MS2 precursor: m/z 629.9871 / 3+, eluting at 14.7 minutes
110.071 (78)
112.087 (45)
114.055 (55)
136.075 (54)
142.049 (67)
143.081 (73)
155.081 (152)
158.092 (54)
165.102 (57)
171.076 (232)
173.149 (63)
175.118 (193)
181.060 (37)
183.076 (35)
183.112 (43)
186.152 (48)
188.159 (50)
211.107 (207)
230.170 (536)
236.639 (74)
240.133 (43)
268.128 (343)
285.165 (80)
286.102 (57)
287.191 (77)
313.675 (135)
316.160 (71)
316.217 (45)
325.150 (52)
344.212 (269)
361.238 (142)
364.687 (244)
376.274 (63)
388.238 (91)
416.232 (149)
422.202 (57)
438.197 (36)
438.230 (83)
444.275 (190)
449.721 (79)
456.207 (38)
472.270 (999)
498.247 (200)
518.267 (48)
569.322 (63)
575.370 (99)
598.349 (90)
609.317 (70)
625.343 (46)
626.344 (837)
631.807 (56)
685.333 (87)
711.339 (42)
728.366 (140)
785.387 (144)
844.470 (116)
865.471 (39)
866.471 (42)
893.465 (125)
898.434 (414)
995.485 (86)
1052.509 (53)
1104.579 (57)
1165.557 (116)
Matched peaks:
  112.087 immonium R-NH3
  143.081 int(P(ox)G-CO)
  155.081 int(PG)
  158.092 y1-NH3
  171.076 int(P(ox)G)
  175.118 y1
  183.112 int(PP(ox)-CO)
  211.107 int(PP(ox))
  230.170 cleaved tag
  268.128 int(GPP(ox))
  285.165 y3-H2O
  316.160 y7 2+
  316.217 a1
  325.150 int(GPP(ox)G)
  344.212 b1
  364.687 y8 2+
  422.202 int(PGPP(ox)G)
  438.197 int(P(ox)GPP(ox)G)
  444.275 a2
  449.721 y10 2+
  472.270 b2
  498.247 y11 2+
  518.267 y6
  569.322 b3
  598.349 a4
  609.317 b4-NH3
  626.344 b4
  631.807 y14 2+
  711.339 y8-NH3
  728.366 y8
  785.387 y9
  865.471 a7
  866.471 a7 13C
  893.465 b7
  898.434 y10
  995.485 y11
  1052.509 y12
  1165.557 y13
Best match: (tmt)-NQPGPP(ox)GPP(ox)GPP(ox)GSAGAR
Posterior probability: 85%
Modified residues: a TMT 6/10/11-plex tag on the N-terminus, oxidation on P6, oxidation on P9 and oxidation on P12 | Formula: C77[13C]4H127N24[15N]O27 | Matched intensity: 78% | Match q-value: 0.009 | Protein match: Collagen alpha-1(XII) chain (COL12A1, Q99715) | Protein's organism: Homo sapiens

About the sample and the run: Sample: Homo sapiens. Sample conditions: run type: fraction series; material: corneal stroma tissue (surgical lenticule); clinical group: myopia; tmt channels: low myopia (3 pools) and high myopia (3 pools); fraction: fraction 5. Proteolysis was carried out with trypsin. Instrument = Q Exactive; fragmentation = HCD.